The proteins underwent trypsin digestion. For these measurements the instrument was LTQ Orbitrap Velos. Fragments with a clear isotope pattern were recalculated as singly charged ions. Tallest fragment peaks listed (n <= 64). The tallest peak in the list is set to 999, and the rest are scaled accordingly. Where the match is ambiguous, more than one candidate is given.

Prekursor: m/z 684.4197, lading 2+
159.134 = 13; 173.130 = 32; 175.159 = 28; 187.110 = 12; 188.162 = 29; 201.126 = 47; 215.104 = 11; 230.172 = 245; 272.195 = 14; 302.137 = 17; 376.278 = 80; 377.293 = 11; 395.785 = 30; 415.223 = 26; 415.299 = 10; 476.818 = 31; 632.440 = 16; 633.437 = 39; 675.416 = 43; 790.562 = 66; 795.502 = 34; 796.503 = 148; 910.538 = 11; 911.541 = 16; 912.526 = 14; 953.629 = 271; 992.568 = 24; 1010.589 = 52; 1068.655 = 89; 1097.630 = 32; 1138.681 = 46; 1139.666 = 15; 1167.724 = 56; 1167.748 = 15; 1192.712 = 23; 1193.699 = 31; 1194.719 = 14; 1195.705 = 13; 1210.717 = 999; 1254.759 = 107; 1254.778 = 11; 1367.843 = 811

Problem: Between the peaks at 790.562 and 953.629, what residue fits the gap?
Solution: They sit 163.067 apart, and that matches tyrosine (Y) (residue mass 163.063).

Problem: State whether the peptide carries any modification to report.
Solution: Yes. Modification entry: a TMT 6/10/11-plex tag on K7 and a TMT 6/10/11-plex tag on K8.

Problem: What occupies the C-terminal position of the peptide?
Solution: Lysine (K).

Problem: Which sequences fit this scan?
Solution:
#1 LSVDYGK[+229.1629]K[+229.1629] [99%]

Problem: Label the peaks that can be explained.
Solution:
376.278 y1
790.562 y3
953.629 y4
1068.655 y5
1167.724 y6
1254.759 y7
201.126 b2
415.223 b4
992.568 b7
173.130 a2
272.195 a3
675.416 precursor-H2O^2
1367.843 precursor
302.137 internal SVD
230.172 tag ion

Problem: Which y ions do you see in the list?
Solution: y1, y3, y4, y5, y6 and y7.

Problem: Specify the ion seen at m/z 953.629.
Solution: m/z 953.629 represents y4, namely the last 4 residues (YGKK), charge 1+.

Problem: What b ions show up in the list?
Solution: b2, b4 and b7.

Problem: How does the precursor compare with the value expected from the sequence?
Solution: The calculated m/z is 684.4186, so the error is +1.6 ppm.